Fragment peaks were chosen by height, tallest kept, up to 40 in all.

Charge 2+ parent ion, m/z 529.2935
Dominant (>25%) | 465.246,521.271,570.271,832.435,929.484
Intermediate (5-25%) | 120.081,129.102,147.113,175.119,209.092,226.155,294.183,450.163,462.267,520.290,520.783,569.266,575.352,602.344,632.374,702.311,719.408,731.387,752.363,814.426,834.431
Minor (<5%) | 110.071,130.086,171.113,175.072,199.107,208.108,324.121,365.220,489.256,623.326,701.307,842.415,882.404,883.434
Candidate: KPTEIQWR
Est. probability: 0.99
Modified residues: none | Theoretical neutral mass: 1056.5716 Da | Precursor mass error: +0.8 ppm | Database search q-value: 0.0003 | From protein: Large ribosomal subunit protein uL24m (Mrpl24, Q9CQ06) | Location: 129-136 | Neutral mass: 1056.572 Da | Stretches of unproven order: Q6-W7
Assigned peaks: y7 (929.484); y6 (832.435); y7(2+) (465.246); precursor-NH3(2+) (520.783); precursor-H2O(2+) (520.290); b2 (226.155); y1 (175.119); y5 (731.387); y4 (602.344); y6-H2O (814.426); PT internal (199.107); y3 (489.256); PT-CO internal (171.113)
Looks chimeric with: QPDSGISSIR (2+), giving y4 (462.267); y5 (575.352); y6 (632.374); y7 (719.408); y8 (834.431)

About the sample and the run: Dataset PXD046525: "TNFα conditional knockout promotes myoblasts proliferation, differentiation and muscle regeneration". This one is from Mus musculus. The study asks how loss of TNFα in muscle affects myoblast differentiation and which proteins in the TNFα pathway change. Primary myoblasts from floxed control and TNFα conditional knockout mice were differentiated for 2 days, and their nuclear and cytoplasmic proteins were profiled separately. Sample conditions: material: primary myoblasts; genotype: floxed control (Tnf flox); time: 2 days differentiation; extract: nuclear protein fraction. Proteolysis was carried out with trypsin. Acquired on Orbitrap Exploris 480 with HCD.